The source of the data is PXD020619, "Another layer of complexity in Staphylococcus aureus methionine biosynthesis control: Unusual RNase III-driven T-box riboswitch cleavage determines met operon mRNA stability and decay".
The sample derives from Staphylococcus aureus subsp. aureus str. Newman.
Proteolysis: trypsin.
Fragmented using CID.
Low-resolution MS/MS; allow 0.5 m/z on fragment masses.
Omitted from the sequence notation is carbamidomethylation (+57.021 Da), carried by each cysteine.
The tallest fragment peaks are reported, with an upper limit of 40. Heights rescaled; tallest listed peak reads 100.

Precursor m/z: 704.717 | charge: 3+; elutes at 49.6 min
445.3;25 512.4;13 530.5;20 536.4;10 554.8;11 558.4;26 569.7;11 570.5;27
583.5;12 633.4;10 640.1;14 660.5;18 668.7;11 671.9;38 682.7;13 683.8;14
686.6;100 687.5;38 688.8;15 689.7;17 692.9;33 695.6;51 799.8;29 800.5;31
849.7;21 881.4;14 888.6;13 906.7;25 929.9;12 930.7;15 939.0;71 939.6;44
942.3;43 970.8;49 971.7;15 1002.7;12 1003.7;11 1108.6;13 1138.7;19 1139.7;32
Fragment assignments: 512.4 y13 3+, 583.5 y10 2+, 640.1 y11 2+, 671.9 y17 3+, 688.8 b12 2+, 849.7 y7, 881.4 y15 2+, 939.0 y16 2+, 970.8 b17-H2O 2+
Putative peptide: VK(+8.01)DNLQQISTQINDK(+8.01)SEK(+8.01) - 80%